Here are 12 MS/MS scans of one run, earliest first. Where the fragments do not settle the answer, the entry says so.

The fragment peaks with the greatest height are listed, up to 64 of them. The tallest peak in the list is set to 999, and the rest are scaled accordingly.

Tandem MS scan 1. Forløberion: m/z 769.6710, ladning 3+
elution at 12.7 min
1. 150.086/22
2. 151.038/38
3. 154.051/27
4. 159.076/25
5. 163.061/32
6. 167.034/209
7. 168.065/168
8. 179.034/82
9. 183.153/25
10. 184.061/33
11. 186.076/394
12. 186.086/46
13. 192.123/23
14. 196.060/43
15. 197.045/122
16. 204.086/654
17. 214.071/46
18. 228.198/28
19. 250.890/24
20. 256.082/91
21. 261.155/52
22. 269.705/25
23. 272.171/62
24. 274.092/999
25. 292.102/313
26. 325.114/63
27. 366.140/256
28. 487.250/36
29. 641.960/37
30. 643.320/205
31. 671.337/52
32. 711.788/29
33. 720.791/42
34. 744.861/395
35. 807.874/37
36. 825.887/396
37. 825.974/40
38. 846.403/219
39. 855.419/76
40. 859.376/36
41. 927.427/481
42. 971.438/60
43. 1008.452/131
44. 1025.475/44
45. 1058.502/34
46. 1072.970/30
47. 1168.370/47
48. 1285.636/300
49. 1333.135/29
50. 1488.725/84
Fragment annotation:
y2+ +NK: 261.16
y4+ +PE: 487.25
y6+ +PS: 671.34
y8+ +PS: 855.42
b2+ +AS: 159.08
b11-NH3+: 1008.45
HexNAc-2H2O: 168.07
HexNAc-H2O: 186.08
HexNAc: 204.09
NeuAc-H2O: 274.09
NeuAc: 292.10
HexHexNAc: 366.14
Y0++: 643.32
Y1++: 744.86
Y0+: 1285.64
Y1+: 1488.73
Leading candidate: ASGSKPSPSPENK with O-linked sugar of composition HexNAc2Hex2NeuAc1 (+1021.360 Da); the site is not settled 0.90

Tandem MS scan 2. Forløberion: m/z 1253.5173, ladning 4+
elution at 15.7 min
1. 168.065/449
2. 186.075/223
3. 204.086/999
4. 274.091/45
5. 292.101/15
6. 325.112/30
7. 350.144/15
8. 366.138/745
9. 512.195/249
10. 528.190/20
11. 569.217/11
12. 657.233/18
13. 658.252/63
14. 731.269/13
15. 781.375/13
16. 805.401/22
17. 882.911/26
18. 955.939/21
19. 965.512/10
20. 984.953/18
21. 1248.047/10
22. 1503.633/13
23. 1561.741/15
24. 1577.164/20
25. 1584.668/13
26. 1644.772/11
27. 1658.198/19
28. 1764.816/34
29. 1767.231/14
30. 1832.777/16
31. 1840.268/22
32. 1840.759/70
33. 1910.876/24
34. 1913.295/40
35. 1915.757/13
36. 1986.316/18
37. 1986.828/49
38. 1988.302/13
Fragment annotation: -
Leading candidate: unknown

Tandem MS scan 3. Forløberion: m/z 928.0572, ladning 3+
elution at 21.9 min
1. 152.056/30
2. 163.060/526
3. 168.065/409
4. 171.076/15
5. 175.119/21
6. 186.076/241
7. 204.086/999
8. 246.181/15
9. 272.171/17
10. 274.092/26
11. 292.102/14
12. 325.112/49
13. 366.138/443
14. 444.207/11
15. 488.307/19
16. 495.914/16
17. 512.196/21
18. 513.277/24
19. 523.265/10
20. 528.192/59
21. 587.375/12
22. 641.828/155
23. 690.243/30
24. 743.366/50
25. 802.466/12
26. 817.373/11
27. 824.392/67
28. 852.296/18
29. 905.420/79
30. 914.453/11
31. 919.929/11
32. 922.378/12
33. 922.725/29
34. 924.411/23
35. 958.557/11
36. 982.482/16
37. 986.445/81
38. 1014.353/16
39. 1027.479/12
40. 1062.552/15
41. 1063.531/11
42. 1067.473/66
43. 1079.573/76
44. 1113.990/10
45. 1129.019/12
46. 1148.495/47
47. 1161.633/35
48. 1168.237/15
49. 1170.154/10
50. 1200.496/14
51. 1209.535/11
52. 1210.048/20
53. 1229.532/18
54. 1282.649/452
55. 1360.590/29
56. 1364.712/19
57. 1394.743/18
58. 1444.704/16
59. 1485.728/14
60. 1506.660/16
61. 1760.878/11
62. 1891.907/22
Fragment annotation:
y2+ +VK: 246.18
y4+ +EI: 488.31
y5+ +V: 587.38
y7+ +NT: 802.47
b7-NH3+: 817.37
HexNAc-2H2O: 168.07
HexNAc-H2O: 186.08
HexNAc: 204.09
HexHexNAc: 366.14
Y2+++: 495.91
Hex2HexNAc: 528.19
Y1++: 641.83
Y2++: 743.37
Y3++: 824.39
Y4++: 905.42
Y5++: 986.45
Y0+: 1079.57
Y1+: 1282.65
Y2+: 1485.73
int NTVE: 444.21
Leading candidate: YNNTVEIVK with an N-glycan of about 1703 Da, composition not settled 0.90

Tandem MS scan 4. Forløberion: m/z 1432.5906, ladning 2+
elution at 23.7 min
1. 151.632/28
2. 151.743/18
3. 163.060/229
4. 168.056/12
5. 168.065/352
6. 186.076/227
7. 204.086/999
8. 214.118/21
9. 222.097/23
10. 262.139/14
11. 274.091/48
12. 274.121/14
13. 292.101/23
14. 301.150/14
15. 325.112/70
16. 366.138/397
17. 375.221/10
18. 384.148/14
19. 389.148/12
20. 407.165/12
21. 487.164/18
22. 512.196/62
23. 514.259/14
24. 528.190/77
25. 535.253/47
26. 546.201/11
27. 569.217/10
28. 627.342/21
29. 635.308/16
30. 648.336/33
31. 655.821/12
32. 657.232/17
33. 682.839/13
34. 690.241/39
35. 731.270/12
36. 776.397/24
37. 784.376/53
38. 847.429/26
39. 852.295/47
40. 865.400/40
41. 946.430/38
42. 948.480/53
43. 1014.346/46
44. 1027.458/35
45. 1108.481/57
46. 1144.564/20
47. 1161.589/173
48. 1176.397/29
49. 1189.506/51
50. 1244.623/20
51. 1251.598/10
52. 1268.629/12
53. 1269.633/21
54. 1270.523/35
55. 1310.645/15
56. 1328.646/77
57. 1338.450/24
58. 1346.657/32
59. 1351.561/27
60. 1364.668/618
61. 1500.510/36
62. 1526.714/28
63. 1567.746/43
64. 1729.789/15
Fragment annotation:
y2+ +DK: 262.14
y3+ +I: 375.22
y4+ +C(+57.02): 535.25
y5+ +I: 648.34
y6+ +Q: 776.40
y7+ +A: 847.43
y8+ +T: 948.48
b2+ +NV: 214.12
b5+ +TAQ: 514.26
b6+ +I: 627.34
HexNAc-2H2O: 168.07
HexNAc-H2O: 186.08
HexNAc: 204.09
HexHexNAc: 366.14
Hex2HexNAc: 528.19
Y1++: 682.84
Y2++: 784.38
Y3++: 865.40
Y4++: 946.43
Y5++: 1027.46
Y0+: 1161.59
Y1+: 1364.67
Y2+: 1567.75
Y3+: 1729.79
int IC(+57.02): 274.12
int TAQ: 301.15
int C(+57.02)ID: 389.15
Leading candidate: NVTAQIC(+57.02)IDK carrying about 1703 Da of N-glycan of unsettled composition 0.90

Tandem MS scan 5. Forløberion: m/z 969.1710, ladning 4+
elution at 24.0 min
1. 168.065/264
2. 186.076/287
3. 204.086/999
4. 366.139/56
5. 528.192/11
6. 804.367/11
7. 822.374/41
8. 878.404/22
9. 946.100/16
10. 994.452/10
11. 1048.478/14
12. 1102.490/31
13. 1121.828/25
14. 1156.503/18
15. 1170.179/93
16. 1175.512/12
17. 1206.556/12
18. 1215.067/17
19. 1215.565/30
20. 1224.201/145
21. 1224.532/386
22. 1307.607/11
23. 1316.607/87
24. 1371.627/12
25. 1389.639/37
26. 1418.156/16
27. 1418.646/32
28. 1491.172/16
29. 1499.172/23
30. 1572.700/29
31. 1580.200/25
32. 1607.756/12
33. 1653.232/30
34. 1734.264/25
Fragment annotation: -
Leading candidate: no confident match

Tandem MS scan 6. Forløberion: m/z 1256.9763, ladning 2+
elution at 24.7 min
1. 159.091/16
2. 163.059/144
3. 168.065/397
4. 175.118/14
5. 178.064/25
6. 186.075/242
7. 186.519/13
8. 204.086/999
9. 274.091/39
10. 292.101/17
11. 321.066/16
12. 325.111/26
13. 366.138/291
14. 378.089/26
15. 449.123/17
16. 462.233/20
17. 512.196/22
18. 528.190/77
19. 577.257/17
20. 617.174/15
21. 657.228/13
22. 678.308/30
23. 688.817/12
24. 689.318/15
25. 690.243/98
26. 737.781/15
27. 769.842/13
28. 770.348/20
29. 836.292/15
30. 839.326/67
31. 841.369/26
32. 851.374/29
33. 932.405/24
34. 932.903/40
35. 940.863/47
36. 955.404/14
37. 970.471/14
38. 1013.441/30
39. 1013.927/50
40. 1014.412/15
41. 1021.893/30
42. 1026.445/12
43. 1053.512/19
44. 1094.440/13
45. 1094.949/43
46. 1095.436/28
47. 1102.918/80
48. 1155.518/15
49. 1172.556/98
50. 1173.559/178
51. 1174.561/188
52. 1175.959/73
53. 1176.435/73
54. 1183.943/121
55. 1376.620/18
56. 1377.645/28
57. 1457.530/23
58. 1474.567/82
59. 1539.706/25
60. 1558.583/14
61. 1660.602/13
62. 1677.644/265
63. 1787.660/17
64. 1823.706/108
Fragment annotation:
y3+ +WEK: 462.23
y4+ +D: 577.26
y5+ +T: 678.31
y6+ +Y: 841.37
y7+ +N: 955.40
y8+ +A: 1026.45
b2+ +C(+57.02)C(+57.02): 321.07
b3+ +G: 378.09
b4+ +A: 449.12
b6-NH3+: 617.17
HexNAc-2H2O: 168.07
HexNAc-H2O: 186.08
HexNAc: 204.09
HexHexNAc: 366.14
HexHexNAcFuc: 512.20
Hex2HexNAc: 528.19
Y0++: 737.78
Y1++: 839.33
Y2++: 940.86
Y3++: 1021.89
Y4++: 1102.92
Y5++: 1183.94
Y0+: 1474.57
Y1+: 1677.64
Y1+Fuc+: 1823.71
Imm-W: 159.09
Leading candidate: C(+57.02)C(+57.02)GAANYTDWEK carrying about 1038 Da of N-glycan of unsettled composition 0.90

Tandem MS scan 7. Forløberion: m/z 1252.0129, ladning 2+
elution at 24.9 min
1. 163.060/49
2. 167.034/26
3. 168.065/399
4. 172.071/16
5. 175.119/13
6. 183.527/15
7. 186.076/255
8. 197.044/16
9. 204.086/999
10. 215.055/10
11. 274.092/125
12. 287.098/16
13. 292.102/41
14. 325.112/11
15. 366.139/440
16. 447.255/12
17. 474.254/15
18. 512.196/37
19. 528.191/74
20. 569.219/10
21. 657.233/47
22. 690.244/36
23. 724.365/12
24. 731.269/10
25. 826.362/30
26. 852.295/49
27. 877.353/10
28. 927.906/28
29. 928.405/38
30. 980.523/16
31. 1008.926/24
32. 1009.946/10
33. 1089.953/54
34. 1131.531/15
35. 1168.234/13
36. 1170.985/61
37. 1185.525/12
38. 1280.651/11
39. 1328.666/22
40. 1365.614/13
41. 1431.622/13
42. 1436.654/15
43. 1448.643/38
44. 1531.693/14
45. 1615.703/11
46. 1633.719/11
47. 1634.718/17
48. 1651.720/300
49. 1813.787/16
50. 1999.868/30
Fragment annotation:
y4+: 447.26
y6+ +YN: 724.37
b2+ +NG: 172.07
b3+ +D: 287.10
HexNAc-2H2O: 168.07
HexNAc-H2O: 186.08
HexNAc: 204.09
HexHexNAc: 366.14
Hex2HexNAc: 528.19
Y1++: 826.36
Y2++: 927.91
Y3++: 1008.93
Y4++: 1089.95
Y5++: 1170.99
Y0+: 1448.64
Y1+: 1651.72
Y2++ 13C: 928.41
Leading candidate: NGDAYGFYNNSVK plus an N-glycan near 1054 Da; its composition is open 0.90

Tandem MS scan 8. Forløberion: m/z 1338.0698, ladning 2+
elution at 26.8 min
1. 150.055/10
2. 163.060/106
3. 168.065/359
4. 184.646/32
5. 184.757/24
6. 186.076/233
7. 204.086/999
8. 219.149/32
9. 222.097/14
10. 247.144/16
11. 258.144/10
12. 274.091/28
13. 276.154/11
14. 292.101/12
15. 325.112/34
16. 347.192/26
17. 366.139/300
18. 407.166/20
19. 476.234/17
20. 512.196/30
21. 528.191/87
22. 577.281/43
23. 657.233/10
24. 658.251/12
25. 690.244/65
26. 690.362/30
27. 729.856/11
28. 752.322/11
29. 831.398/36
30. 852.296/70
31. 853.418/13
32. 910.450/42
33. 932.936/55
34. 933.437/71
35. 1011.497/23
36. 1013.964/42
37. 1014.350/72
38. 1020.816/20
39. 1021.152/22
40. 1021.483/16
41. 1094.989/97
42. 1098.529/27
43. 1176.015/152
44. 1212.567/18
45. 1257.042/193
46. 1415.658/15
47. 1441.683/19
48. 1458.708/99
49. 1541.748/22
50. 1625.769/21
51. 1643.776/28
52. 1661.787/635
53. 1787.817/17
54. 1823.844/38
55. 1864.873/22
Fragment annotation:
y2+ +EK: 276.15
y3+ +A: 347.19
y4+ +E: 476.23
y5+ +T: 577.28
y6+ +L: 690.36
y8+ +GY: 910.45
y9+ +T: 1011.50
y10+ +S: 1098.53
y11+ +N: 1212.57
b2+ +FV: 247.14
y2-H2O+: 258.14
b7-NH3+: 752.32
a2+: 219.15
HexNAc-2H2O: 168.07
HexNAc-H2O: 186.08
HexNAc: 204.09
HexHexNAc: 366.14
Hex2HexNAc: 528.19
Y0++: 729.86
Y1++: 831.40
Y2++: 932.94
Y3++: 1013.96
Y4++: 1094.99
Y5++: 1176.02
Y0+: 1458.71
Y1+: 1661.79
Y2+: 1864.87
Y2++ 13C: 933.44
Leading candidate: FVNSTGYLTEAEK carrying about 1216 Da of N-glycan of unsettled composition 0.90

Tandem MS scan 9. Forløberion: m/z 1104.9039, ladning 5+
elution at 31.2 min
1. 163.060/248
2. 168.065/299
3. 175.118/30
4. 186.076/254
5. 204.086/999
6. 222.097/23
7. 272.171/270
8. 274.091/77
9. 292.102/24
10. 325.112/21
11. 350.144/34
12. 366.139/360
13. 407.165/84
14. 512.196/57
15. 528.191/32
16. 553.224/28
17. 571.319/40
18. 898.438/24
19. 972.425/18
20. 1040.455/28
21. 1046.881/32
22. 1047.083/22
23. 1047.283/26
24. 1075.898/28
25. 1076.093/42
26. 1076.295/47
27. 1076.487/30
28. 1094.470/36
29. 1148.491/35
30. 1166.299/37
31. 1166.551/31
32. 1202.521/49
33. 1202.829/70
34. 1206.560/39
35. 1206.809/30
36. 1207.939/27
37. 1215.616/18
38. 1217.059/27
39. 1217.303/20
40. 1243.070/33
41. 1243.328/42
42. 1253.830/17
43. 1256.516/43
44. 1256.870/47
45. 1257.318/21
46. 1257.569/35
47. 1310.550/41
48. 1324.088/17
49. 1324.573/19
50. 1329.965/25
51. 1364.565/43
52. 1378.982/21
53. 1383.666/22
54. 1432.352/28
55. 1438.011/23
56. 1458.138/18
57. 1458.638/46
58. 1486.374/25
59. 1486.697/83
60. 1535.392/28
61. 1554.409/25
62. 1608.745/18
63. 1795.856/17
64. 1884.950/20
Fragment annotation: -
Leading candidate: no reliable match

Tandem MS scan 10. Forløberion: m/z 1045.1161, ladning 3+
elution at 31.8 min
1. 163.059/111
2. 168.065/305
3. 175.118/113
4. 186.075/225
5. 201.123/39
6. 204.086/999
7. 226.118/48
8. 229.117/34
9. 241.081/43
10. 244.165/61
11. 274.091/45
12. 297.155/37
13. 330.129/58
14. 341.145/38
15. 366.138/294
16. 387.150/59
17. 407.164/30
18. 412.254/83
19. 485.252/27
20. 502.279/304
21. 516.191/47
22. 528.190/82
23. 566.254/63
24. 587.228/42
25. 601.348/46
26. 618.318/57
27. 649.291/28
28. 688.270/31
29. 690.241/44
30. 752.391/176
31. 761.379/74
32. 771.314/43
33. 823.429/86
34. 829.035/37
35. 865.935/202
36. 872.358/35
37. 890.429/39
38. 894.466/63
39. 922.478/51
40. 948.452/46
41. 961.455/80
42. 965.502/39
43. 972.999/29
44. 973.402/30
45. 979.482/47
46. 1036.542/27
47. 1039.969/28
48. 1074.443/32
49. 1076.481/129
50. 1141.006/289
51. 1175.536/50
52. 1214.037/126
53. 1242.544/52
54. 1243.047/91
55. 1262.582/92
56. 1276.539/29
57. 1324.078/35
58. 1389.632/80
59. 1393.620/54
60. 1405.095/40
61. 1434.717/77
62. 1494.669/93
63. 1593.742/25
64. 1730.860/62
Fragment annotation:
y1+ +R: 175.12
y4+ +PMV: 502.28
y5+ +V: 601.35
y6+ +C(+57.02): 761.38
y8+ +AE: 961.46
y9+ +D: 1076.48
y11+ +SV: 1262.58
y12+ +M: 1393.62
y13+ +T: 1494.67
y14+ +V: 1593.74
y4-NH3+: 485.25
b6-H2O+: 566.25
HexNAc-2H2O: 168.07
HexNAc-H2O: 186.08
HexNAc: 204.09
HexHexNAc: 366.14
Hex2HexNAc: 528.19
Y1++: 1141.01
Y2++: 1242.54
int VT: 201.12
Y2++ 13C: 1243.05
Leading candidate: EPGSNVTMSVDAEC(+57.02)VPMVR, glycosylated (about 1054 Da of glycan, composition uncertain), taking the precursor as the M+1 isotope peak 0.90

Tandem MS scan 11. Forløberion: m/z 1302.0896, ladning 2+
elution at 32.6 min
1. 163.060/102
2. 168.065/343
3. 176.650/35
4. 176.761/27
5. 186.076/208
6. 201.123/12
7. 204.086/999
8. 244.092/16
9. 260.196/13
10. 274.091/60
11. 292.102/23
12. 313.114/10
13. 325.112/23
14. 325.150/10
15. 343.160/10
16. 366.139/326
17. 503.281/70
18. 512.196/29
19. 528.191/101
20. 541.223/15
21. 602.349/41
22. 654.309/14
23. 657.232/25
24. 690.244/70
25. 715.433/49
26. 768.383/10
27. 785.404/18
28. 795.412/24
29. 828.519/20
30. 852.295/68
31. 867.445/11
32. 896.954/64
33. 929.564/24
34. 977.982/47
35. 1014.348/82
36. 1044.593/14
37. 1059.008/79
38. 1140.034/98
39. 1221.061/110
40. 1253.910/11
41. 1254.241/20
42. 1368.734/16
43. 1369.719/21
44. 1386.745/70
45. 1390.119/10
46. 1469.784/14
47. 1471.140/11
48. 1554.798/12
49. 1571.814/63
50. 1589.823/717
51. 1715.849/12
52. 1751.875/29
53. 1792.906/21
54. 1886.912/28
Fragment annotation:
y2+ +LK: 260.20
y4+ +NE: 503.28
y5+ +V: 602.35
y6+ +L: 715.43
y7+ +L: 828.52
y8+ +T: 929.56
y9+ +D: 1044.59
b3+ +EVN: 343.16
b7+: 785.40
b3-H2O+: 325.15
b5-H2O+: 541.22
b6-H2O+: 654.31
b7-NH3+: 768.38
b8-NH3+: 867.45
a2+: 201.12
HexNAc-2H2O: 168.07
HexNAc-H2O: 186.08
HexNAc: 204.09
HexHexNAc: 366.14
Hex2HexNAc: 528.19
Y1++: 795.41
Y2++: 896.95
Y3++: 977.98
Y4++: 1059.01
Y5++: 1140.03
Y0+: 1386.75
Y1+: 1589.82
Y2+: 1792.91
int NE: 244.09
Leading candidate: EVNDTLLVNELK with an N-glycan of about 1216 Da, composition not settled 0.90

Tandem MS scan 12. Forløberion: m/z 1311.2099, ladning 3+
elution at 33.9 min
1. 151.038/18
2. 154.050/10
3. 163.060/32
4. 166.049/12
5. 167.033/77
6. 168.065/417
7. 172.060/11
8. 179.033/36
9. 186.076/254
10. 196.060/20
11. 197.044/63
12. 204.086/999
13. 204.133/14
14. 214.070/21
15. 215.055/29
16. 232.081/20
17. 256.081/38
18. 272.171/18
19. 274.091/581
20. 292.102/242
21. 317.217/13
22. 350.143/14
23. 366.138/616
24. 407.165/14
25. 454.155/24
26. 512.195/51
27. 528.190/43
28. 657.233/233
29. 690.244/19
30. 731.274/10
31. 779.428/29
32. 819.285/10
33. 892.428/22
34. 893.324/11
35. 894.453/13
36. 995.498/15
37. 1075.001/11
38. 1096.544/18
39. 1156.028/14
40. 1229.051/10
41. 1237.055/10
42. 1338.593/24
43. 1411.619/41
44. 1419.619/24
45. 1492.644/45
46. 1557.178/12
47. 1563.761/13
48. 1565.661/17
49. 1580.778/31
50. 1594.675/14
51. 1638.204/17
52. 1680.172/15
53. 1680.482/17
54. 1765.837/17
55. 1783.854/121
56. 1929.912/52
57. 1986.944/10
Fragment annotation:
y2+ +GK: 204.13
y3+ +L: 317.22
y7+: 779.43
y8+ +D: 894.45
y9+ +T: 995.50
y10+ +T: 1096.54
HexNAc-2H2O: 168.07
HexNAc-H2O: 186.08
HexNAc: 204.09
NeuAc-H2O: 274.09
NeuAc: 292.10
HexHexNAc: 366.14
HexHexNAcFuc: 512.20
Hex2HexNAc: 528.19
HexHexNAcNeuAc: 657.23
Y1++: 892.43
Y3++: 1075.00
Y4++: 1156.03
Y5++: 1237.06
Y0+: 1580.78
Y1+: 1783.85
Y1+Fuc+: 1929.91
Y2+: 1986.94
Leading candidate: EAGN(+2350.83)ITTDGYEILGK 0.90
Precursor mass error: +1.2 ppm | Explained intensity: 83% | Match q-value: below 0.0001 | Residues the ladder does not order: E1-I5, G9-I12, G14-K15

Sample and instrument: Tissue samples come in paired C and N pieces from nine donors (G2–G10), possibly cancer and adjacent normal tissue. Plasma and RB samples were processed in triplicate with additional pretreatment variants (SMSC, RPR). Proteins were subjected to digestion with trypsin. Precursor fragmentation: HCD.